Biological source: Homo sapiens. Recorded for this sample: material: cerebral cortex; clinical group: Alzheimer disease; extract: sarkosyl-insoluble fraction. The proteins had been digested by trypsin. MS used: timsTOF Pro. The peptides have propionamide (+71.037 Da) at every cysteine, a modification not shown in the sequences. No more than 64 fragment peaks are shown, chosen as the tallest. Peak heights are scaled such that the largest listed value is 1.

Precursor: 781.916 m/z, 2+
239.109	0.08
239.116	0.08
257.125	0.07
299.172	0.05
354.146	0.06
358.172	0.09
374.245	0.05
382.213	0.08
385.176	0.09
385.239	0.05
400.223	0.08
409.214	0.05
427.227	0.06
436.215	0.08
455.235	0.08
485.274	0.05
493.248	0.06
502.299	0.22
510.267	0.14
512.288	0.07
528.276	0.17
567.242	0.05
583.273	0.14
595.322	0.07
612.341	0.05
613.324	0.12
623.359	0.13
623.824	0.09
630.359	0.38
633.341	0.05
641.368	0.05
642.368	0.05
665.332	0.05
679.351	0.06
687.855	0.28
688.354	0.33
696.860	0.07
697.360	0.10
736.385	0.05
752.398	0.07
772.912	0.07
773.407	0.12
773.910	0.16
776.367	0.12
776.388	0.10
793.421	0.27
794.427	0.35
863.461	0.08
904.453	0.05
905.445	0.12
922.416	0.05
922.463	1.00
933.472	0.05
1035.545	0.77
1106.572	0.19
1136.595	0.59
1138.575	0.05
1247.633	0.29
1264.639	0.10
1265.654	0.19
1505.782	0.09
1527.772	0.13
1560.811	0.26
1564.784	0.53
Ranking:
1) GLQQTIEYQQNLK, firm
Matched intensity: 66%; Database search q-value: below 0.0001; Protein: Coiled-coil domain-containing protein 152 (CCDC152, Q4G0S7); Position in protein: 75-87; Protein's organism: Homo sapiens
Fragment ions: 374.245 (y3) | 502.299 (y4) | 630.359 (y5) | 793.421 (y6) | 922.463 (y7) | 1035.545 (y8) | 1136.595 (y9) | 1264.639 (y10) | 696.860 (y11 2+) | 1505.782 (y12) | 299.172 (b3) | 427.227 (b4) | 528.276 (b5) | 641.368 (b6) | 933.472 (b8) | 485.274 (y4-NH3) | 613.324 (y5-NH3) | 776.388 (y6-NH3) | 904.453 (y7-H2O) | 905.445 (y7-NH3) | 1247.633 (y10-NH3) | 623.824 (y10-H2O 2+) | 687.855 (y11-H2O 2+) | 688.354 (y11-NH3 2+) | 409.214 (b4-H2O) | 510.267 (b5-H2O) | 623.359 (b6-H2O) | 752.398 (b7-H2O) | 772.912 (prec-H2O 2+) | 773.407 (prec-NH3 2+) | 257.125 (int. QQ) | 358.172 (int. QQT) | 697.360 (y11 2+ 13C) | 773.910 (prec-NH3 2+ 13C)